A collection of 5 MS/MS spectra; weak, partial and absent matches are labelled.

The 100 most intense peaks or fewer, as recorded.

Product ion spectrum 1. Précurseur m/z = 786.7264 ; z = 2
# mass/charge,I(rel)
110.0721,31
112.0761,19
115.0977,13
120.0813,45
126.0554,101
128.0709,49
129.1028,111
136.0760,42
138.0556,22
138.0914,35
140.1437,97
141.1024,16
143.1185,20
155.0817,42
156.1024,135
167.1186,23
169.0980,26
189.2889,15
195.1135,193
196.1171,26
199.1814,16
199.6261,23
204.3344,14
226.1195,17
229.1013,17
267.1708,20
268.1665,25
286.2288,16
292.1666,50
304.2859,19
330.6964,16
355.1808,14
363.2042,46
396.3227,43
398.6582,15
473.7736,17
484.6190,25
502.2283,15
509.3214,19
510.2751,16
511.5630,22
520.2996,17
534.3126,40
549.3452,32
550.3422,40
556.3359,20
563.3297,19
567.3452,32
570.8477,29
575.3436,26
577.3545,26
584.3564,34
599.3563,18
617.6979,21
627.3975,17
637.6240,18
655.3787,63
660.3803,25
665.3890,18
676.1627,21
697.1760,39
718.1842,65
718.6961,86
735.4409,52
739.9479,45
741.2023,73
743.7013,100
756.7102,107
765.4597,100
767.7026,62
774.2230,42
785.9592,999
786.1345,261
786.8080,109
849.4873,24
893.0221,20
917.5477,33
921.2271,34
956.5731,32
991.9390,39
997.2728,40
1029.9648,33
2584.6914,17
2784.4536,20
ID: no reliable match

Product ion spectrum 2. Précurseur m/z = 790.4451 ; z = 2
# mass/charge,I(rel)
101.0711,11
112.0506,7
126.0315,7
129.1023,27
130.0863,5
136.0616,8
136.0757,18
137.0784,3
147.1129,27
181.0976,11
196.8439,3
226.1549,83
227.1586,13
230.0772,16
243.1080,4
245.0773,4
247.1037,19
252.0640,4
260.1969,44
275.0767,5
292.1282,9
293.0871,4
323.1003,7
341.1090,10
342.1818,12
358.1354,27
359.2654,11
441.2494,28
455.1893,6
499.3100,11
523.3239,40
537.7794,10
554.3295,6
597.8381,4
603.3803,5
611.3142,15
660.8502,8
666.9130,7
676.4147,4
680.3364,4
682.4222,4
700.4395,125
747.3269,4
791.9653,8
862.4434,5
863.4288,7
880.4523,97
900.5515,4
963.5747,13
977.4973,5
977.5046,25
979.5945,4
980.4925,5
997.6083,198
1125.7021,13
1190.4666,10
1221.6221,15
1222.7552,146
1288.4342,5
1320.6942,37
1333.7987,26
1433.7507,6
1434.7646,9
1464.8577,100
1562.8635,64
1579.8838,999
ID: DNQPKPTVPPFVLK - 99%
Fragment assignments: y1 = 147.11 | y2 = 260.20 | y3 = 359.27 | y5 = 603.38 | y6 = 700.44 | y8 = 900.55 | y9 = 997.61 | y9^2 = 499.31 | y10 = 1125.70 | y11 = 1222.76 | y13 = 1464.86 | b2 = 230.08 | b3 = 358.14 | b4 = 455.19 | b6 = 680.34 | b8 = 880.45 | b9 = 977.50 | b10^2 = 537.78 | b11 = 1221.62 | b11^2 = 611.31 | b12 = 1320.69 | b12^2 = 660.85 | y1-18 = 129.10 | y1-17 = 130.09 | y9-18 = 979.59 | y12-17 = 1333.80 | b3-17 = 341.11 | b8-18 = 862.44 | b8-17 = 863.43 | precursor = 1579.88 | internal PK = 226.15 | internal NQ = 243.11 | internal PPF = 342.18 | internal VPPF = 441.25 | internal PKPTV = 523.32 | internal PPFVL = 554.33 | Imm-Q = 101.07 | internal PK isotope = 227.16

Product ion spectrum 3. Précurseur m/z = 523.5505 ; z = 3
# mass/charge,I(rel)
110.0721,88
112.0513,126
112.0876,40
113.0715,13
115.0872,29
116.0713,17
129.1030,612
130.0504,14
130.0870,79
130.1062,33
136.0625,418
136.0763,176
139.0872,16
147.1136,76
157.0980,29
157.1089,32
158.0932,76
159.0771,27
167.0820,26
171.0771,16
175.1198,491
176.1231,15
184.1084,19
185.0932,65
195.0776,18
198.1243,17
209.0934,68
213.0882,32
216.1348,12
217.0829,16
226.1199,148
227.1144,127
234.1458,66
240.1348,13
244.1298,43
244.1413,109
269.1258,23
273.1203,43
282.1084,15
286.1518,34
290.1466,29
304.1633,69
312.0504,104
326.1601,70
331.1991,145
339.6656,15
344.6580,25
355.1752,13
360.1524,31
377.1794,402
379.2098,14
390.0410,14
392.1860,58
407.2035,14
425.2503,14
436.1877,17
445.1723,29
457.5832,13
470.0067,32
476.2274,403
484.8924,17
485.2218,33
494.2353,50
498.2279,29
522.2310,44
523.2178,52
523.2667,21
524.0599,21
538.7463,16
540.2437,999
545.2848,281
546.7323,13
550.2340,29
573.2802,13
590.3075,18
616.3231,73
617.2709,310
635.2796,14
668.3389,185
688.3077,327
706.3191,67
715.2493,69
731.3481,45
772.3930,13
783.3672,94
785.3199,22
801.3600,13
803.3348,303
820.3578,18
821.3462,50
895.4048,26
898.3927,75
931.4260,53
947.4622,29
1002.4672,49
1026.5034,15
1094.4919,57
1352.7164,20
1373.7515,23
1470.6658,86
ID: SRYS(ph)PDDKYSDR - 99%
Fragment assignments: y1 = 175.12 | y2 = 290.15 | y3 = 377.18 | y4 = 540.24 | y5 = 668.34 | y6 = 783.37 | y6^2 = 392.19 | y7 = 898.39 | y8^2 = 498.23 | b2 = 244.14 | b3 = 407.20 | y1-18 = 157.11 | y1-17 = 158.09 | y2-17 = 273.12 | y3-17 = 360.15 | y4-18 = 522.23 | y5-17^2 = 326.16 | b2-17 = 227.11 | b4-98 = 476.23 | b5-98 = 573.28 | b6-98 = 688.31 | b6-98^2 = 344.66 | b7-98 = 803.33 | b8-98 = 931.43 | b9-98 = 1094.49 | a3 = 379.21 | internal PD-28 = 185.09 | internal PD = 213.09 | internal DK-28 = 216.13 | internal DK = 244.13 | Imm-R-17 = 112.09 | Imm-Y = 136.08 | y1 isotope = 176.12

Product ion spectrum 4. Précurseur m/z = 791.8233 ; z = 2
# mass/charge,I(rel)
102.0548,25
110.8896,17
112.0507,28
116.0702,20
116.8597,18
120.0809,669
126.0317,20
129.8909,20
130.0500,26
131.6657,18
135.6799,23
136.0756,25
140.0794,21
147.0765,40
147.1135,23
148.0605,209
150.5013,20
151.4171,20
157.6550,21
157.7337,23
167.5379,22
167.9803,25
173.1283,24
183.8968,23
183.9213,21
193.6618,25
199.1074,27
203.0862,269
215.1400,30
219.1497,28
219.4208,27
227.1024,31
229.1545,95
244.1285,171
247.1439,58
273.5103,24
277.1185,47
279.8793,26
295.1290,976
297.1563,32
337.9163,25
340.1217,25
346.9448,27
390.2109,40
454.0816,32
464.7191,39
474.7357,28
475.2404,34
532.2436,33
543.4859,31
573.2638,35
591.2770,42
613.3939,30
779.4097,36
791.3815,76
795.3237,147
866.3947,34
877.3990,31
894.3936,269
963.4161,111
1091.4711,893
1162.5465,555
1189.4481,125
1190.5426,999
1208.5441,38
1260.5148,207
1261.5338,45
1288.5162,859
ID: unassigned

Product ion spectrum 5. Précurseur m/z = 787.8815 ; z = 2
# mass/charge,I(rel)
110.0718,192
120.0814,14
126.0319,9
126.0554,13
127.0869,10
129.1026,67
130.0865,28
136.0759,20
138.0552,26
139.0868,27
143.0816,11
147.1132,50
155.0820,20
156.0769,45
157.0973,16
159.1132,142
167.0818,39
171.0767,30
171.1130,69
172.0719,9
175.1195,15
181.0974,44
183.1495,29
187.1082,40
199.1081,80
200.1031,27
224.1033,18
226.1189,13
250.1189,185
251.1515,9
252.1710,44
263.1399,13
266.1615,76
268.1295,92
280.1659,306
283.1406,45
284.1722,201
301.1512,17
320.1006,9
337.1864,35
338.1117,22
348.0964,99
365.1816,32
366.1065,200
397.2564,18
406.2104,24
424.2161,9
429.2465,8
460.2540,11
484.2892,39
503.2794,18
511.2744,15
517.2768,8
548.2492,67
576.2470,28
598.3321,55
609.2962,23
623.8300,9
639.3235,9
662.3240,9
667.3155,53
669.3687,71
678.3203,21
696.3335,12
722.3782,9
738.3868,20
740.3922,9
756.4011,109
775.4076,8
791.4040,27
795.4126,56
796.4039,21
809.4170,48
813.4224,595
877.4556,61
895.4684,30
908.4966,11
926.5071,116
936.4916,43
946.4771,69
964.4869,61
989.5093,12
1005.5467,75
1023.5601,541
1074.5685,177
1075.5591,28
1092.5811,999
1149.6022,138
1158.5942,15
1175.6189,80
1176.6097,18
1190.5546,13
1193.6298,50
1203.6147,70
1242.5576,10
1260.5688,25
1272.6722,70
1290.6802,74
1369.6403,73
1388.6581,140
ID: SVPTS(ph)PLGSANSLHK - 98%
Fragment assignments: y1 = 147.11 | y2 = 284.17 | y3 = 397.26 | y4 = 484.29 | y5 = 598.33 | y6 = 669.37 | y7 = 756.40 | y8 = 813.42 | y9 = 926.51 | y10 = 1023.56 | y11 = 1190.55 | y13 = 1388.66 | b2 = 187.11 | y1-18 = 129.10 | y1-17 = 130.09 | y2-18 = 266.16 | y7-18 = 738.39 | y8-18 = 795.41 | y8-17 = 796.40 | y9-18 = 908.50 | y10-18 = 1005.55 | y10-18^2 = 503.28 | y11-98 = 1092.58 | y13-98 = 1290.68 | a2 = 159.11 | internal LG = 171.11 | internal PT-18 = 181.10 | internal PT = 199.11 | internal LH = 251.15 | internal PTS(ph)-18 = 348.10 | internal PTS(ph) = 366.11 | internal PTS(ph)PL = 576.25 | Imm-H = 110.07

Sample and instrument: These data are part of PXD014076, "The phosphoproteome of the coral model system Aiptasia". Sampled organism(s): Exaiptasia diaphana. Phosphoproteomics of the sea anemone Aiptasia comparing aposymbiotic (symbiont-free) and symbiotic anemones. Proteins were digested with trypsin. Note that fragments of known charge are reported as if singly charged.